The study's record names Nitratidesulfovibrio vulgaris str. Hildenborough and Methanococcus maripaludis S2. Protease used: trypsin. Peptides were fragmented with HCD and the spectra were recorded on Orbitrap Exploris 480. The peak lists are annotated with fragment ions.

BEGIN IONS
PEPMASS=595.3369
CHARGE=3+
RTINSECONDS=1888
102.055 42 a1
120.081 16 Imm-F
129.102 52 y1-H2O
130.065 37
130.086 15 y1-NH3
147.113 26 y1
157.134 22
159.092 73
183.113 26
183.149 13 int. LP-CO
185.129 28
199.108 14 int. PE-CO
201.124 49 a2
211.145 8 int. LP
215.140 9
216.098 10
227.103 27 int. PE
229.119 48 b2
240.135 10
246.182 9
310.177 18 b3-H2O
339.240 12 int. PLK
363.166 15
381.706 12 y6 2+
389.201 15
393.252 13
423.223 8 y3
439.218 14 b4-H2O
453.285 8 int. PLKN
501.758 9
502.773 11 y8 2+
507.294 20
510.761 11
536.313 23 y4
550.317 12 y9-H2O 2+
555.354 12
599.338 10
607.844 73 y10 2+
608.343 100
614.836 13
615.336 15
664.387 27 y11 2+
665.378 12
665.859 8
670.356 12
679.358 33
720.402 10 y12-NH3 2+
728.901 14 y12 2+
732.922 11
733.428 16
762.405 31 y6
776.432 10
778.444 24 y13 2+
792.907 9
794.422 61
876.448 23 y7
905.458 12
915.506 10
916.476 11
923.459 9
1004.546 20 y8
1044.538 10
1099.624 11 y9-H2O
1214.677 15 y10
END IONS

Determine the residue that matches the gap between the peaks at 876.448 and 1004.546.
Here the gap is 128.098, a match for lysine (K) with its residue mass of 128.095.

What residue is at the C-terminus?
K = lysine.

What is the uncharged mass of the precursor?
The calculation (m/z − 1.00728) × 3 returns 1782.989 Da.

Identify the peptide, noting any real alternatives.
- EVVELPLKNPELFEK, 99%
Probable second peptide in the scan: LAEKLKEMGVEEPEWTNFVK (4+, m/z 595.06): 185.129 = b2, 246.182 = y2, 393.252 = y3, 507.294 = y4, 555.354 = b5, 608.343 = y5, 794.422 = y6, 923.459 = y7